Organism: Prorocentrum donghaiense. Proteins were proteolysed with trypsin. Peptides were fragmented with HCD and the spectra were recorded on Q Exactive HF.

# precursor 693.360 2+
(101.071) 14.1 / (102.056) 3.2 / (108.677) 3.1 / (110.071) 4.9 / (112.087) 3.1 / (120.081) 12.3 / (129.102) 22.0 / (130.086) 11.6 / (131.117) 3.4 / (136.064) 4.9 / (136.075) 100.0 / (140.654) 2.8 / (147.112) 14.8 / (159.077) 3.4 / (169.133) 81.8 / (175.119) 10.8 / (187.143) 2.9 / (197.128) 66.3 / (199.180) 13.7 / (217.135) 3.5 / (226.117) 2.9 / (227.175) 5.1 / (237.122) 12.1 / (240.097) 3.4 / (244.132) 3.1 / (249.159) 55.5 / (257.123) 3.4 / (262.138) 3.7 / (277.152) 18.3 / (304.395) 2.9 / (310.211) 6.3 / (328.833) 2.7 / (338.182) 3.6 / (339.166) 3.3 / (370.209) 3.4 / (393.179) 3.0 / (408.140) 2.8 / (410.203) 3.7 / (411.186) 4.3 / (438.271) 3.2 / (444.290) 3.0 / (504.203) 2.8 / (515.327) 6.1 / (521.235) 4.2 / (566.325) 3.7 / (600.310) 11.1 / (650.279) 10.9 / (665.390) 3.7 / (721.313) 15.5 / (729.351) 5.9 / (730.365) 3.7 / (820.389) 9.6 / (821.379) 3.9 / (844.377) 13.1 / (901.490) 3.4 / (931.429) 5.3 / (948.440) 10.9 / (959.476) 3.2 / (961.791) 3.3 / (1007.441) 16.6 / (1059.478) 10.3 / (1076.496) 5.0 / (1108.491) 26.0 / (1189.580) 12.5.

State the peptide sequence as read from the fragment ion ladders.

The neutral mass calculated from the precursor m/z 693.360 and charge 2+ is 1384.705 Da.

The y ladder begins at 19.018 (water plus a proton) and is read from the C-terminus:
y1 147.112: +128.094 = K
y2 262.138: +115.026 = D
y3 393.179: +131.041 = M
y4 521.235: +128.056 = Q
y5 650.279: +129.044 = E
y6 721.313: +71.034 = A
y7 820.389: +99.076 = V
y8 948.440: +128.051 = Q
y9 1076.496: +128.056 = Q
y10 1189.580: +113.084 = L/I
Delta (MH+ - last y): 196.13 = a gap, perhaps P + V

Beginning at a proton (1.007), read the b ions from the N-terminus:
b2 197.128: +196.121 = a gap, perhaps P + V
b3 310.211: +113.083 = L/I
b4 438.271: +128.060 = Q
b5 566.325: +128.054 = Q
b6 665.390: +99.065 = V

So far the sequence reads [196.121 Da]LQQVAEQMDK, with masses in place of the unread parts. L stands for leucine or isoleucine, which have the same mass.

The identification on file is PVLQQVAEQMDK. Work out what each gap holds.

PV weighs 196.121, for the gap of 196.121.
The whole peptide comes to 1384.702 Da, against 1384.705 measured.

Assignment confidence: 0.99
Ions assigned: {"147.112": "y1", "262.138": "y2", "393.179": "y3", "521.235": "y4", "650.279": "y5", "721.313": "y6", "820.389": "y7", "948.440": "y8", "1076.496": "y9", "1189.580": "y10", "197.128": "b2", "310.211": "b3", "438.271": "b4", "566.325": "b5", "665.390": "b6", "129.102": "y1-H2O", "130.086": "y1-NH3", "244.132": "y2-H2O", "504.203": "y4-NH3", "1059.478": "y9-NH3", "169.133": "a2", "370.209": "internal LQQ", "101.071": "imm. Q", "102.056": "imm. E"}